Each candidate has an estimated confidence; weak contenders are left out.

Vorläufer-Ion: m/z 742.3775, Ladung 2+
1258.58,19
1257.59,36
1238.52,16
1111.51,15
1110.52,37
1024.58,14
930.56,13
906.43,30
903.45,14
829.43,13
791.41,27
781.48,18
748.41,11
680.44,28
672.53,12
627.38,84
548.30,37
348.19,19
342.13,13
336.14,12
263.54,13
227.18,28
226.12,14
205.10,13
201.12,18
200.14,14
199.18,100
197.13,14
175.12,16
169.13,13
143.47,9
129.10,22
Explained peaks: y3 +NSK (348.19); y5 +SL (548.30); y7 +GW (791.41); y8 +D (906.43); y10 +GF (1110.52); y11 +F (1257.59); b2 +LI (227.18); y1-H2O (129.10); a2 (199.18); internal SL (201.12); internal FG (205.10)
ID: LIFGFDGWSLNSK (90%)
Modifications: none
Elemental formula: C71H102N16O19
Monoisotopic mass: 1482.7507 Da
Bonds covered: 6 of 12
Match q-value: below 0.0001
Protein: Presequence protease, mitochondrial (CYM1, P32898)
Residues: 634-646
Neutral mass: 1482.740 Da
Residues whose order the peaks leave open: G4-F5, G7-W8, S9-L10, N11-K13

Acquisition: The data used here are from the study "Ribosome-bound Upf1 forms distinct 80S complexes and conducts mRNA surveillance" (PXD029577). The sample comes from Saccharomyces cerevisiae. Recorded for this sample: method: Orbitrap Fusion Lumos, C-terminal FLAG tag dataset. The peptides come from proteins digested with trypsin.